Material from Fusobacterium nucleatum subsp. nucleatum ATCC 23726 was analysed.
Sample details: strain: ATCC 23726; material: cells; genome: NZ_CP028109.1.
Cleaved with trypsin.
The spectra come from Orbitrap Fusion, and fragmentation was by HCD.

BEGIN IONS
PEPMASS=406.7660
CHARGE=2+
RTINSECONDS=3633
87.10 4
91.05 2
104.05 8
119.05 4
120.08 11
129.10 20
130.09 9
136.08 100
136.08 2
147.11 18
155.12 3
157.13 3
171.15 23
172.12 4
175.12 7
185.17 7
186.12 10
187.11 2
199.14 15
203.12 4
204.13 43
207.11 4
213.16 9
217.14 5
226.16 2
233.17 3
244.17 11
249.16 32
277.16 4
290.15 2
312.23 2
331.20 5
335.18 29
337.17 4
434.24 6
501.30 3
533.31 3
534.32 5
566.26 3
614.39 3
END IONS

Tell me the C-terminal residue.
That is lysine (K).

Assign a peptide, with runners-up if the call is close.
VVLGISPK
Reliability: high
Could also be: nothing close

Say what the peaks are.
y1-H2O+: 129.10
y1-NH3+: 130.09
y1+: 147.11
a2+: 171.15
b2+: 199.14
y2-H2O+: 226.16
y2+: 244.17
b3+: 312.23
y3+: 331.20
y5+: 501.30
y6+: 614.39